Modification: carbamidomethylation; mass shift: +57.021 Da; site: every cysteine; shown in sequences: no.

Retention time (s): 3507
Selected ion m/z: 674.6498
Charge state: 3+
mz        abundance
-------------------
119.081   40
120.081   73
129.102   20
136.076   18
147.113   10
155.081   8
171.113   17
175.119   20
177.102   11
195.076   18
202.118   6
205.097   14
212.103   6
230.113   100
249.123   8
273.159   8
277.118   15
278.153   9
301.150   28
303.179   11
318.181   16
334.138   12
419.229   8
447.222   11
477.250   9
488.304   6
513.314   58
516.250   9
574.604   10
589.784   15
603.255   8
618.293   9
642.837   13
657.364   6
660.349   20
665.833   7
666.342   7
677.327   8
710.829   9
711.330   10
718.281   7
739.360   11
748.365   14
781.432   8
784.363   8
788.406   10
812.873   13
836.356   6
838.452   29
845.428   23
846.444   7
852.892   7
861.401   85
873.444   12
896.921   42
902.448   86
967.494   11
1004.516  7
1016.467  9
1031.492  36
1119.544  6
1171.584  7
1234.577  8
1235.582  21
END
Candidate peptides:
#1 TQAPGFWDDQKAAEAQMK [very high]
Modified residues: none
Calculated mass: 2020.9313 Da
Mass error: -1.8 ppm
Bonds covered: 13 of 17
Measured neutral mass: 2020.928 Da
Peaks accounted for: 120.081 is immonium F, 129.102 is y1-H2O, 147.113 is y1, 202.118 is a2, 212.103 is b2-H2O, 230.113 is b2, 273.159 is a3, 278.153 is y2, 301.150 is b3, 477.250 is y4, 574.604 is y15³⁺, 603.255 is PGFWD internal, 677.327 is y6, 710.829 is y12²⁺, 711.330 is y12²⁺ M+1, 718.281 is PGFWDD internal, 748.365 is y7, 784.363 is y13²⁺, 812.873 is y14²⁺, 852.892 is y15-NH3²⁺, 861.401 is y15²⁺, 896.921 is y16²⁺, 1004.516 is y9, 1119.544 is y10, 1234.577 is y11
Likely co-fragmented peptide: IGFEGGQM[Oxidation]PIQR, 2+, precursor 674.84. Ions: 171.113 is b2, 175.119 is y1, 303.179 is y2, 318.181 is b3, 447.222 is b4, 513.314 is y4, 660.349 is y5, 788.406 is y6, 836.356 is b8, 845.428 is y7, 902.448 is y8, 1031.492 is y9, 1235.582 is y11

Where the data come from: Cleaved with trypsin. The fragmentation method was HCD, and the measurements were made on Orbitrap Exploris 480.